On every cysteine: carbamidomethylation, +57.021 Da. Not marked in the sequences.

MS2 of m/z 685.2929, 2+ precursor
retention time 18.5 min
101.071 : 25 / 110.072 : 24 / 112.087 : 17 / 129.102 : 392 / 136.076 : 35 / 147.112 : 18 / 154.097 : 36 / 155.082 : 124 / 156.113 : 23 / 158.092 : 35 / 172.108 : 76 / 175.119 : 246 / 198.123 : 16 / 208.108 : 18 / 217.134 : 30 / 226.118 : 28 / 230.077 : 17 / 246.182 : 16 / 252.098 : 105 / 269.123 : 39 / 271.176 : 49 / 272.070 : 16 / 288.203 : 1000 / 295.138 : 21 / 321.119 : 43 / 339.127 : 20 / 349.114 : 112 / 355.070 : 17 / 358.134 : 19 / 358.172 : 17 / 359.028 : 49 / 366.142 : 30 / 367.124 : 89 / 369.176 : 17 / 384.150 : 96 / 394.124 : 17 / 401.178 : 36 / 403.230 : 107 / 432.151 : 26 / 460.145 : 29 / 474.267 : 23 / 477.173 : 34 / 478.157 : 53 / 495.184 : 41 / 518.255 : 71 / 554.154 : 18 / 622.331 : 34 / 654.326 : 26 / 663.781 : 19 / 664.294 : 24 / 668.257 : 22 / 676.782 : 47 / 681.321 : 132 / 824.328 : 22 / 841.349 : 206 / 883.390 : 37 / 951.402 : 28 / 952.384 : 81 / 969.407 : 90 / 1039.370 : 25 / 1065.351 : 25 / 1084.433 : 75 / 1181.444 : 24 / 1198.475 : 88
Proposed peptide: (+43.01)-KNDQCYDDIR
Confidence in the match: 99%
PTMs: carbamylation on the N-terminus | Elemental formula: C54H84N18O22S | Monoisotopic mass: 1368.5728 Da | Mass error: -1.2 ppm | Matched intensity: 63% | Bonds covered: 9 of 9 | Protein match: Coronin-1C (CORO1C, Q9ULV4) | Residues: 19-28 | Observed mass: 1368.571 Da | Residues whose order the peaks leave open: none
Identified fragments: y2 at 288.203 | y1 at 175.119 | y6 at 841.349 | y5 at 681.321 | y3 at 403.230 | b3-NH3 at 384.150 | y7 at 969.407 | y9 at 1198.475 | y7-NH3 at 952.384 | b1 at 172.108 | y8 at 1084.433 | y4 at 518.255 | y2-NH3 at 271.176 | precursor-NH3 2+ at 676.782 | b2-NH3 at 269.123 | b3 at 401.178 | imm Y at 136.076 | y1-NH3 at 158.092 | y7-H2O at 951.402 | b8-NH3 at 1065.351 | imm Q at 101.071 | y5-NH3 at 664.294 | y9-NH3 at 1181.444 | y6-NH3 at 824.328 | int NDQ at 358.134 | int CYDD at 554.154 | int ND at 230.077 | imm R-NH3 at 112.087 | int YDD at 394.124

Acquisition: Sample: Homo sapiens. Sample details: material: lung tissue; clinical group: lung squamous cell carcinoma tumor; method: label-free LC-MS/MS, Q Exactive, basic reversed-phase fractionation; fraction: bRPLC fraction 07. For these spectra the fragmentation method was HCD.